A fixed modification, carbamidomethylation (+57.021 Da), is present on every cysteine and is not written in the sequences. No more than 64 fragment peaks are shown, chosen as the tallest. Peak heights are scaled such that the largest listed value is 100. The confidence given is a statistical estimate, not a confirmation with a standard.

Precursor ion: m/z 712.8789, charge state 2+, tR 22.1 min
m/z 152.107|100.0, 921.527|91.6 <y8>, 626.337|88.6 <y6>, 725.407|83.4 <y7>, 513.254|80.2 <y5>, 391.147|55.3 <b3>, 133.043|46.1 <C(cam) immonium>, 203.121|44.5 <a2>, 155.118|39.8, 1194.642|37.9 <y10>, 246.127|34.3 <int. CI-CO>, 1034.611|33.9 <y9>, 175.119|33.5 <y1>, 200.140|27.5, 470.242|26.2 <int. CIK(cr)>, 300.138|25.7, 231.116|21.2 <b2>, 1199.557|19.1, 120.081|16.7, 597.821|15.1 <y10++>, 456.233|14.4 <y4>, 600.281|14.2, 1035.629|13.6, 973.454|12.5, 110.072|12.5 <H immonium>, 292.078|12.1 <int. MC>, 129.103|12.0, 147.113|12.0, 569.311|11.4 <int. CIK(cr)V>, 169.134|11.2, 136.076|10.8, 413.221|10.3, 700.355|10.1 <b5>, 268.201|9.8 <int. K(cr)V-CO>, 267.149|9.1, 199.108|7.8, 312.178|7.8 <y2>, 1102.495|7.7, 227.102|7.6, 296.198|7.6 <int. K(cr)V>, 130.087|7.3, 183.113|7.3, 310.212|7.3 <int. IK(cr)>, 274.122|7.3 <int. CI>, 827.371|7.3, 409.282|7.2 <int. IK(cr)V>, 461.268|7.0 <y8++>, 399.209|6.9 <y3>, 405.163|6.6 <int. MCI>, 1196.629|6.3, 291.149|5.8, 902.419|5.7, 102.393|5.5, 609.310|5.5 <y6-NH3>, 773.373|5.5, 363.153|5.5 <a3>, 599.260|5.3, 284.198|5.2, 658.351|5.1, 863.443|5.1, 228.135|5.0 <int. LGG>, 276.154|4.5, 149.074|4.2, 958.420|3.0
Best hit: VMCIK(cr)VLGGSHR
Confidence: very high, 99%
PTMs: crotonylation on K5
Share of listed intensity explained: 65%
Bond coverage: 10 of 11
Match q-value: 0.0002
Protein: Large ribosomal subunit protein uL14 (rplN, P0ADY5)
Measured neutral mass: 1423.743 Da

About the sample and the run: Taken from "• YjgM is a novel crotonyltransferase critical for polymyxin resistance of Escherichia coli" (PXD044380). The sample was prepared from Escherichia coli. The sample: material: whole-cell protein; genotype: wild type; extract: crotonyl-lysine peptide enrichment. The proteins had been digested by trypsin. Instrument = Q Exactive; fragmentation = HCD.